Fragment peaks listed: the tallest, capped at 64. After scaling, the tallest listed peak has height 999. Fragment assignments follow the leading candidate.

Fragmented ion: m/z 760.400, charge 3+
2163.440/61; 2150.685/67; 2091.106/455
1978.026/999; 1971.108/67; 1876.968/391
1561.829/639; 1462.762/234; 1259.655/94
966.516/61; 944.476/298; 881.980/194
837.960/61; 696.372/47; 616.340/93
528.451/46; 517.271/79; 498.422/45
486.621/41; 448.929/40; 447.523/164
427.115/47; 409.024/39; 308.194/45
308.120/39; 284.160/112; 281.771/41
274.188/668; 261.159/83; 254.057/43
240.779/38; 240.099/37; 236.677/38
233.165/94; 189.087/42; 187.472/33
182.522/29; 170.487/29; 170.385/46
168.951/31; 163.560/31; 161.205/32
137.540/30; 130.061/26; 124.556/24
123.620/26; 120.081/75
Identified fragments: y_2 at 274.188; y_5 at 517.271; y_6 at 616.340; y_14²⁺ at 696.372; y_15 at 1462.762; y_16 at 1561.829; y_17²⁺ at 837.960; y_19 at 1876.968; y_20 at 1978.026; y_21 at 2091.106; b_2 at 189.087; b_3-H2O at 284.160
First choice: STLTDSLVAAAGIIAQEVAGDVR with a sodium ion in place of a proton (+21.982 Da) (unlocalised)
How sure: 40%
Other contenders: other, 60%
Measured neutral mass: 2278.178 Da

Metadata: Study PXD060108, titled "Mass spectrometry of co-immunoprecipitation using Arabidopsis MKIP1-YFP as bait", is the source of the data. Sample origin: Arabidopsis thaliana. Protein digestion was performed with trypsin. Acquisition was done on Q Exactive. Fragment peaks have been charge-reduced to 1+ wherever their charge could be determined.